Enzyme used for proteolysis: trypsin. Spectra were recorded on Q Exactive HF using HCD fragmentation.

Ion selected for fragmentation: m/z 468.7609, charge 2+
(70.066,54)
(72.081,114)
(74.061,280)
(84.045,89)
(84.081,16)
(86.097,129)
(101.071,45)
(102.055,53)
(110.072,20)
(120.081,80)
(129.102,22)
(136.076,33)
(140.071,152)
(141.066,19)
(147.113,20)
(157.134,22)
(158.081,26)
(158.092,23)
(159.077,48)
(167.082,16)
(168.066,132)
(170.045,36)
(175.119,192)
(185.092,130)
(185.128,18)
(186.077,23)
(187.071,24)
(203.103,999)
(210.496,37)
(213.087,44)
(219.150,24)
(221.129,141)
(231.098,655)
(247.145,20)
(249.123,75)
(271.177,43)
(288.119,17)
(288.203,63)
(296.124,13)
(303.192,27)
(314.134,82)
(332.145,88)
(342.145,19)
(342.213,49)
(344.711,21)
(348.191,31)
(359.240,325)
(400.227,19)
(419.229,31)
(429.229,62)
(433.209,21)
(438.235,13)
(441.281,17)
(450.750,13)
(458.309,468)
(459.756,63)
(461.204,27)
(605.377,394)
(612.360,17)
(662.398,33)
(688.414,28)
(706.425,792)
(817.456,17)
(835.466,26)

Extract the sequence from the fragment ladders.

With m/z 468.7609 and charge 2+, the precursor has a neutral mass of 935.507 Da.

y-ion series, C-terminus onward, starting at 19.018 (water plus a proton):
y1 175.119: +156.101 = R
y2 288.203: +113.084 = L/I
y3 359.240: +71.037 = A
y4 458.309: +99.069 = V
y5 605.377: +147.068 = F
y6 706.425: +101.048 = T
y7 835.466: +129.041 = E
From the end of the y ladder to the whole peptide (MH+): 101.05 = T

Series: b; read from: N-terminus; start: a proton (1.007):
b2 231.098: +230.091 = a gap (could be E + T, or M + V, in either order)
b3 332.145: +101.047 = T

Match = TETFVAIR, mass (calc.) = 935.508 Da. Telling L from I takes more than these masses.

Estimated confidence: 0.99
Ions assigned:
72.081 → immonium V
74.061 → a1
84.045 → immonium E-H2O
86.097 → immonium L/I
102.055 → immonium E
120.081 → immonium F
157.134 → internal AI-CO
158.092 → y1-NH3
175.119 → y1
185.128 → internal AI
203.103 → a2
213.087 → b2-H2O
219.150 → internal FV-CO
221.129 → internal TF-CO
231.098 → b2
247.145 → internal FV
249.123 → internal TF
271.177 → y2-NH3
288.203 → y2
303.192 → y5^2+
314.134 → b3-H2O
332.145 → b3
342.213 → y3-NH3
344.711 → y6-H2O^2+
348.191 → internal TFV
359.240 → y3
419.229 → internal TFVA
441.281 → y4-NH3
458.309 → y4
459.756 → precursor-H2O^2+
461.204 → b4-H2O
605.377 → y5
688.414 → y6-H2O
706.425 → y6
817.456 → y7-H2O
835.466 → y7